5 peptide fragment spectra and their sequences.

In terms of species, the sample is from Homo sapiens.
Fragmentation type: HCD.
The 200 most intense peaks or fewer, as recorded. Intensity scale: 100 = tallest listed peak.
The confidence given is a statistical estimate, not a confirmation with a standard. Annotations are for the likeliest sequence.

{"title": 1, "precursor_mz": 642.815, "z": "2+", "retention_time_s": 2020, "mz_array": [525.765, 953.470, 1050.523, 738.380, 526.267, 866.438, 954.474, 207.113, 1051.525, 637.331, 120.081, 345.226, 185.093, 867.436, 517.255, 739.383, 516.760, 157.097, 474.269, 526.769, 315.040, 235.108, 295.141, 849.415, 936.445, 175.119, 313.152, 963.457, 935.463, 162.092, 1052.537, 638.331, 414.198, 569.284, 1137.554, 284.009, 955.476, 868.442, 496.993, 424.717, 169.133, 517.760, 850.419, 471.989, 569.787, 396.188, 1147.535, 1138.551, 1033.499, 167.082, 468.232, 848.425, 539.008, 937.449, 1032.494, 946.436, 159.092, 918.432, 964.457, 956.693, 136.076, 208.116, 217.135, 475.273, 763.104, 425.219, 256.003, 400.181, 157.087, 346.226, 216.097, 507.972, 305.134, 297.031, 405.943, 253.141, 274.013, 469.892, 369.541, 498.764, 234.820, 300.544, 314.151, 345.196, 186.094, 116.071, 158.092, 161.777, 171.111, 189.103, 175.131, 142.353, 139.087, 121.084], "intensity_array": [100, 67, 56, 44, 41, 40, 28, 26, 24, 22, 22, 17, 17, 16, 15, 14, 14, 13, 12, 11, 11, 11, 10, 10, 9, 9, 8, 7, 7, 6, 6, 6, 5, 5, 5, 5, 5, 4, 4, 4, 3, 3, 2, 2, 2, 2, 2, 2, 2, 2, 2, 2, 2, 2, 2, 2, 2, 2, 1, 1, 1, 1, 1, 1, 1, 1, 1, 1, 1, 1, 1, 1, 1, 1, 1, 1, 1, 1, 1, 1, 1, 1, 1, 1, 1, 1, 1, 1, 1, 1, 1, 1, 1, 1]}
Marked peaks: 120.081 [immonium F]; 121.084 [immonium F M+1]; 136.076 [immonium Y]; 157.097 [SP-CO internal]; 167.082 [SP-H2O internal]; 171.111 [GL internal]; 175.119 [y(1)]; 185.093 [SP internal]; 186.094 [SP internal M+1]; 207.113 [a(2)]; 208.116 [a(2) M+1]; 216.097 [SQ internal]; 235.108 [b(2)]; 295.141 [PSQ-H2O internal]; 313.152 [PSQ internal]; 314.151 [b(3)-H2O]; 345.226 [y(3)]; 346.226 [y(3) M+1]; 400.181 [SPSQ internal]; 414.198 [PSQT internal]; 424.717 [y(7)-H2O++]; 425.219 [y(7)-H2O++ M+1]; 468.232 [y(8)-H2O++]; 474.269 [y(4)]; 475.273 [y(4) M+1]; 516.760 [y(9)-H2O++]; 517.255 [y(9)-NH3++]; 517.760 [y(9)-NH3++ M+1]; 525.765 [y(9)++]; 526.267 [y(9)++ M+1]; 526.769 [y(9)++ M+2]; 569.284 [y(10)++]; 569.787 [y(10)++ M+1]; 637.331 [y(5)]; 638.331 [y(5) M+1]; 738.380 [y(6)]; 739.383 [y(6) M+1]; 848.425 [y(7)-H2O]; 849.415 [y(7)-NH3]; 850.419 [y(7)-NH3 M+1]; 866.438 [y(7)]; 867.436 [y(7) M+1]; 868.442 [y(7) M+2]; 935.463 [y(8)-H2O]; 936.445 [y(8)-NH3]; 937.449 [y(8)-NH3 M+1]; 953.470 [y(8)]; 954.474 [y(8) M+1]; 955.476 [y(8) M+2]; 1033.499 [y(9)-NH3]; 1050.523 [y(9)]; 1051.525 [y(9) M+1]; 1052.537 [y(9) M+2]; 1137.554 [y(10)]; 1138.551 [y(10) M+1]
Proposed peptide: FSPSQTYEGLR
ID confidence: 99%
Modified residues: none
Formula: C57H85N15O19

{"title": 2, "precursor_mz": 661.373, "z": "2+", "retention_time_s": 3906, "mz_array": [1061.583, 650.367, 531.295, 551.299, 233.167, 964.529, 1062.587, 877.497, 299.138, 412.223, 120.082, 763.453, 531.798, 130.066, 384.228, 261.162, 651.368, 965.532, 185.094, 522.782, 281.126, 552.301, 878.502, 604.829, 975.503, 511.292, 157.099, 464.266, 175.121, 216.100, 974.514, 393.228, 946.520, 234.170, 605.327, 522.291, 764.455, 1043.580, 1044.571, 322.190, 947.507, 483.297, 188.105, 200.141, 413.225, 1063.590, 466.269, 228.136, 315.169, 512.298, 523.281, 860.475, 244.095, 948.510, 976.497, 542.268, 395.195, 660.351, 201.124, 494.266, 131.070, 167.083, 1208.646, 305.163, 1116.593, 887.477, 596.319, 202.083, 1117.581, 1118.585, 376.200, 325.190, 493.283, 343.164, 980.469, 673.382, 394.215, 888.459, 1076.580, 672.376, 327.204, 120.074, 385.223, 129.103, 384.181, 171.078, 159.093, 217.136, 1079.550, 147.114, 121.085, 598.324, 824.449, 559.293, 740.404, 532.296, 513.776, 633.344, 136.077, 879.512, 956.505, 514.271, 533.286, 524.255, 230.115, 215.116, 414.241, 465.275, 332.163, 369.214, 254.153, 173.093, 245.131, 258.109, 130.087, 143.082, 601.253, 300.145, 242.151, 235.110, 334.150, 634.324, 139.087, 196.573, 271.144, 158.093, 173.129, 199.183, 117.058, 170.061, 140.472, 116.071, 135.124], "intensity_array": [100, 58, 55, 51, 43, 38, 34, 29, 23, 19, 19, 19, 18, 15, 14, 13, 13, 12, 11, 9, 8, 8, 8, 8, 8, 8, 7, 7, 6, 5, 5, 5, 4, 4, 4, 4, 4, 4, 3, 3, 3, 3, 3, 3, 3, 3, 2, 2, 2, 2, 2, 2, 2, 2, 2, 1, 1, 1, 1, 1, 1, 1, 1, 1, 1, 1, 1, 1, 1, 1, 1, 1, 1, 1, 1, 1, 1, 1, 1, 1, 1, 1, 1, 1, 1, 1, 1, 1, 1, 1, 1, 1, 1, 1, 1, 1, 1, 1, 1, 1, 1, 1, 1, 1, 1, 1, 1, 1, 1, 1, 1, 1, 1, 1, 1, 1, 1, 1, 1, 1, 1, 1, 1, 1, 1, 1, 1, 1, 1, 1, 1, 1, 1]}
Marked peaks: 120.082 [immonium F]; 121.085 [immonium F M+1]; 143.082 [AA internal]; 157.099 [PS-CO internal]; 158.093 [y(1)-NH3]; 167.083 [PS-H2O internal]; 175.121 [y(1)]; 185.094 [PS internal]; 200.141 [NL-CO internal]; 202.083 [SN internal]; 217.136 [FP-CO internal]; 228.136 [NL internal]; 230.115 [SAA internal]; 233.167 [a(2)]; 234.170 [a(2) M+1]; 245.131 [FP internal]; 261.162 [b(2)]; 281.126 [PSN-H2O internal]; 299.138 [PSN internal]; 305.163 [y(2)-NH3]; 315.169 [SNL internal]; 322.190 [y(2)]; 327.204 [NLV internal]; 332.163 [FPS internal]; 376.200 [y(3)-NH3]; 393.228 [y(3)]; 412.223 [PSNL internal]; 413.225 [PSNL internal M+1]; 414.241 [SNLV internal]; 464.266 [y(4)]; 511.292 [PSNLV internal]; 512.298 [PSNLV internal M+1]; 522.291 [y(10)-H2O++]; 522.782 [y(10)-NH3++]; 523.281 [y(10)-NH3++ M+1]; 531.295 [y(10)++]; 531.798 [y(10)++ M+1]; 532.296 [y(10)++ M+2]; 533.286 [y(5)-H2O]; 542.268 [b(5)-NH3]; 551.299 [y(5)]; 552.301 [y(5) M+1]; 559.293 [b(5)]; 596.319 [y(11)-NH3++]; 598.324 [PSNLVS internal]; 604.829 [y(11)++]; 605.327 [y(11)++ M+1]; 633.344 [y(6)-NH3]; 650.367 [y(6)]; 651.368 [y(6) M+1]; 672.376 [b(6)]; 763.453 [y(7)]; 764.455 [y(7) M+1]; 860.475 [y(8)-NH3]; 877.497 [y(8)]; 878.502 [y(8) M+1]; 879.512 [y(8) M+2]; 946.520 [y(9)-H2O]; 947.507 [y(9)-NH3]; 948.510 [y(9)-NH3 M+1]; 964.529 [y(9)]; 965.532 [y(9) M+1]; 1043.580 [y(10)-H2O]; 1061.583 [y(10)]; 1062.587 [y(10) M+1]; 1063.590 [y(10) M+2]; 1208.646 [y(11)]
Proposed peptide: IFPSNLVSAAFR
ID confidence: 99%
Modified residues: none
Formula: C62H96N16O16

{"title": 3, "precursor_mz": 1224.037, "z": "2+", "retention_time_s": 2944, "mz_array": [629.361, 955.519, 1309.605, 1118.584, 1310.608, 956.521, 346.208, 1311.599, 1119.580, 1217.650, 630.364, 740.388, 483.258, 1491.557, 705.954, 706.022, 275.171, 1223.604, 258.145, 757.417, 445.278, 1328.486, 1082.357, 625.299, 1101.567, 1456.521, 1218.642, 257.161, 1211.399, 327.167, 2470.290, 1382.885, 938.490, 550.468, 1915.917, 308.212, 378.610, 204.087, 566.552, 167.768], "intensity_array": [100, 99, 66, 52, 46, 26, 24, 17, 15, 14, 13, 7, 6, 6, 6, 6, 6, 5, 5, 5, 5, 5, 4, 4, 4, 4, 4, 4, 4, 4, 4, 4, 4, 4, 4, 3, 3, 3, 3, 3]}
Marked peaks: 257.161 [y(2)-H2O]; 258.145 [y(2)-NH3]; 275.171 [y(2)]; 327.167 [PTQ internal]; 346.208 [y(3)]; 445.278 [y(4)]; 483.258 [PSVAQ internal]; 629.361 [y(6)]; 630.364 [y(6) M+1]; 740.388 [y(7)-NH3]; 757.417 [y(7)]; 938.490 [y(9)-NH3]; 955.519 [y(9)]; 956.521 [y(9) M+1]; 1118.584 [y(10)]; 1119.580 [y(10) M+1]; 1217.650 [y(11)]
Proposed peptide: FC[+57.0215]NMETGETC[+57.0215]VYPTQPSVAQK
ID confidence: 90%
Modified residues: carbamidomethylation on C2 and carbamidomethylation on C10
Formula: C103H159N27O36S3

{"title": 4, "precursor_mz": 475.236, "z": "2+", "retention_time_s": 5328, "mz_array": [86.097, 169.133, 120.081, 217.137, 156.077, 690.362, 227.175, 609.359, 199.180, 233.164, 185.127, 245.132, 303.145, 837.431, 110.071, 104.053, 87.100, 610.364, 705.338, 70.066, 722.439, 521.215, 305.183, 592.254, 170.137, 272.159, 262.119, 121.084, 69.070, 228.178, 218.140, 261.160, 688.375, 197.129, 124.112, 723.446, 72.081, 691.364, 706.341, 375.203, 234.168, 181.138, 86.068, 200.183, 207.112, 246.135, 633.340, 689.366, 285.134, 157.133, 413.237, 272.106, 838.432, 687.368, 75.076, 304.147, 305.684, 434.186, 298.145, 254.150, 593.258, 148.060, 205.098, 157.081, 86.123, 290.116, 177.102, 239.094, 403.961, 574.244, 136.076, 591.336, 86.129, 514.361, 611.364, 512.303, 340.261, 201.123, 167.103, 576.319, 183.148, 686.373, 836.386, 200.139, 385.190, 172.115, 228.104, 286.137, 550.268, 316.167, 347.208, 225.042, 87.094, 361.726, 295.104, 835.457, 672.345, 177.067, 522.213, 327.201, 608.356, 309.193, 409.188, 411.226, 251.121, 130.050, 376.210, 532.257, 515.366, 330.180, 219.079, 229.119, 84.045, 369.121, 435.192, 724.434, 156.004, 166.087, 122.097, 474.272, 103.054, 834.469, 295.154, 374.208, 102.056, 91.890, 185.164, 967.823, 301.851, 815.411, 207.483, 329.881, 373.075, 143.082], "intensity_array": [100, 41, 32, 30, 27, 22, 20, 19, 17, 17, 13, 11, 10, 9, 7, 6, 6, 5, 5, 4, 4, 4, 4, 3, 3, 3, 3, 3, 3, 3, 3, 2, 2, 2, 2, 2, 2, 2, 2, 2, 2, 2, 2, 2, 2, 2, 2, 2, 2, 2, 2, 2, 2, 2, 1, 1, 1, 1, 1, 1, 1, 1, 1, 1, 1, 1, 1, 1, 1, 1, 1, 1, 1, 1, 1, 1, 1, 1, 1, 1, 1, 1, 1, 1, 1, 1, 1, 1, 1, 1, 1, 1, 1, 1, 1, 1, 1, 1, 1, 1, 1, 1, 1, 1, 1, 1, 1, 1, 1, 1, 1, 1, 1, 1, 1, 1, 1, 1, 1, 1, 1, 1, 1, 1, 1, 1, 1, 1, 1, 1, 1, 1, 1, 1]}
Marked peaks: 86.097 [immonium L/I]; 104.053 [immonium M]; 110.071 [immonium H]; 120.081 [immonium F]; 121.084 [immonium F M+1]; 156.077 [y(1)]; 157.081 [y(1) M+1]; 157.133 [LA-CO internal]; 185.127 [LA internal]; 217.137 [a(2)]; 218.140 [a(2) M+1]; 219.079 [SM internal]; 245.132 [b(2)]; 246.135 [b(2) M+1]; 254.150 [LAS-H2O internal]; 272.106 [ASM-H2O internal]; 272.159 [LAS internal]; 285.134 [y(2)-H2O]; 286.137 [y(2)-H2O M+1]; 290.116 [ASM internal]; 303.145 [y(2)]; 304.147 [y(2) M+1]; 316.167 [MLA internal]; 434.186 [y(3)]; 435.192 [y(3) M+1]; 521.215 [y(4)]; 574.244 [y(5)-H2O]; 592.254 [y(5)]; 593.258 [y(5) M+1]; 705.338 [y(6)]; 706.341 [y(6) M+1]; 836.386 [y(7)]
Proposed peptide: LMLASMFH
ID confidence: 99%
Modified residues: none
Formula: C43H68N10O10S2

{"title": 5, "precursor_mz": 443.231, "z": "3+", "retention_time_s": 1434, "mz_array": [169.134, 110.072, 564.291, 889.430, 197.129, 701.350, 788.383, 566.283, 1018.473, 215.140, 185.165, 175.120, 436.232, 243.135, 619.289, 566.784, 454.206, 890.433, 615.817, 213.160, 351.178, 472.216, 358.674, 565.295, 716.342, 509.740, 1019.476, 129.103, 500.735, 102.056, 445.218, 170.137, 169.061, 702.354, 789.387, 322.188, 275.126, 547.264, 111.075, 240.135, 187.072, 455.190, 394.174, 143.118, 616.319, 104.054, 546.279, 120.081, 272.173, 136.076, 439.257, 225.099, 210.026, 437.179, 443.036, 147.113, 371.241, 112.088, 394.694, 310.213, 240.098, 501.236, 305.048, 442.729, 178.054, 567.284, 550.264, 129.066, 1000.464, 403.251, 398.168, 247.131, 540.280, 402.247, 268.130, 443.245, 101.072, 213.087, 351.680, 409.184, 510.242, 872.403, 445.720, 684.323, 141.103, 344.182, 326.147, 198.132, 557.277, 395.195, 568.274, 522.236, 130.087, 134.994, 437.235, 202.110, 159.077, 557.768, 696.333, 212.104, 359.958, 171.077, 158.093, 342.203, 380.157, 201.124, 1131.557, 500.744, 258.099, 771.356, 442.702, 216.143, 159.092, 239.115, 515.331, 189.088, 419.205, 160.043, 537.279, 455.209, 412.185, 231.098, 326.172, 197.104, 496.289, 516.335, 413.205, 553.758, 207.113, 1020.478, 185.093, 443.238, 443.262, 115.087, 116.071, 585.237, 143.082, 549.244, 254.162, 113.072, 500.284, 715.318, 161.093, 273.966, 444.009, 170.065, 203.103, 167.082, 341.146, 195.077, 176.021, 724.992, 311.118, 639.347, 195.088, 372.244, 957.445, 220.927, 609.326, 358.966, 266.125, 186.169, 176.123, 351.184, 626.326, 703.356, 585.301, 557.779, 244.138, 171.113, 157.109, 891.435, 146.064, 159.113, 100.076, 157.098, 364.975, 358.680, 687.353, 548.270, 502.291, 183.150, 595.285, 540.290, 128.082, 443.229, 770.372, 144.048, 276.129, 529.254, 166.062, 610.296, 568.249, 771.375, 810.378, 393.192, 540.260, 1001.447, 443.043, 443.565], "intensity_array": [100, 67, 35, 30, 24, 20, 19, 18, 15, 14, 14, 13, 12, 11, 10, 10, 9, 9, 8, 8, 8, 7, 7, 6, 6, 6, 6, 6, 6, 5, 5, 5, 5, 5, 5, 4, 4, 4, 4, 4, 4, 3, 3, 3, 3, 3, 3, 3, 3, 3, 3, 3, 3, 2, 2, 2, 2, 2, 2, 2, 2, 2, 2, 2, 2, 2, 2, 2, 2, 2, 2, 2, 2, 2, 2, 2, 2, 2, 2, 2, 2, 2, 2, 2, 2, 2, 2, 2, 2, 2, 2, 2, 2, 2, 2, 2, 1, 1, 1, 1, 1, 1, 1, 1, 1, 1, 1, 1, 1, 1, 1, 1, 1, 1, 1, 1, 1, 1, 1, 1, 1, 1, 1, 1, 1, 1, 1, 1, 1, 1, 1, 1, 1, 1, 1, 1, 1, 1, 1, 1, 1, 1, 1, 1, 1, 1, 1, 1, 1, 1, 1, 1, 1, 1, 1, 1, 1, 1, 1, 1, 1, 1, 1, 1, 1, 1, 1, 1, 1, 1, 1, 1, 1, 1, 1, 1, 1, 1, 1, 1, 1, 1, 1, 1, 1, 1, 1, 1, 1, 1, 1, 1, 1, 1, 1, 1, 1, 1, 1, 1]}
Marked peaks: 101.072 [immonium Q]; 102.056 [immonium E]; 110.072 [immonium H]; 111.075 [immonium H M+1]; 112.088 [immonium R-NH3]; 120.081 [immonium F]; 157.109 [y(1)-H2O]; 158.093 [y(1)-NH3]; 161.093 [TS-CO internal]; 169.134 [a(2)]; 170.137 [a(2) M+1]; 171.077 [TS-H2O internal]; 175.120 [y(1)]; 176.123 [y(1) M+1]; 185.165 [VL-CO internal]; 186.169 [VL-CO internal M+1]; 189.088 [TS internal]; 197.104 [SH-CO internal]; 197.129 [b(2)]; 198.132 [b(2) M+1]; 203.103 [ET-CO internal]; 213.087 [ET-H2O internal]; 213.160 [VL internal]; 215.140 [LE-CO internal]; 216.143 [LE-CO internal M+1]; 225.099 [SH internal]; 231.098 [ET internal]; 243.135 [LE internal]; 244.138 [LE internal M+1]; 266.125 [HQ internal]; 310.213 [b(3)]; 322.188 [y(2)]; 326.147 [TSH internal]; 326.172 [LET-H2O internal]; 342.203 [VLE internal]; 344.182 [LET internal]; 351.178 [y(5)++]; 351.680 [y(5)++ M+1]; 394.694 [y(6)++]; 395.195 [y(6)++ M+1]; 419.205 [y(3)-NH3]; 436.232 [y(3)]; 437.235 [y(3) M+1]; 439.257 [b(4)]; 443.229 [precursor+++]; 445.218 [y(7)++]; 445.720 [y(7)++ M+1]; 454.206 [TSHQ internal]; 455.190 [ETSH internal]; 455.209 [TSHQ internal M+1]; 500.735 [y(8)-H2O++]; 501.236 [y(8)-H2O++ M+1]; 509.740 [y(8)++]; 510.242 [y(8)++ M+1]; 546.279 [y(4)-H2O]; 547.264 [y(4)-NH3]; 548.270 [y(4)-NH3 M+1]; 557.277 [y(9)-H2O++]; 557.768 [y(9)-NH3++]; 557.779 [y(9)-H2O++ M+1]; 564.291 [y(4)]; 565.295 [y(4) M+1]; 566.283 [y(9)++]; 566.784 [y(9)++ M+1]; 567.284 [y(9)++ M+2]; 609.326 [b(6)-H2O]; 615.817 [y(10)++]; 616.319 [y(10)++ M+1]; 684.323 [y(5)-NH3]; 701.350 [y(5)]; 702.354 [y(5) M+1]; 703.356 [y(5) M+2]; 770.372 [y(6)-H2O]; 771.356 [y(6)-NH3]; 771.375 [y(6)-H2O M+1]; 788.383 [y(6)]; 789.387 [y(6) M+1]; 872.403 [y(7)-NH3]; 889.430 [y(7)]; 890.433 [y(7) M+1]; 891.435 [y(7) M+2]; 1000.464 [y(8)-H2O]; 1001.447 [y(8)-NH3]; 1018.473 [y(8)]; 1019.476 [y(8) M+1]; 1020.478 [y(8) M+2]; 1131.557 [y(9)]
Proposed peptide: PVLETSHQNFR
ID confidence: 99%
Modified residues: none
Formula: C58H90N18O18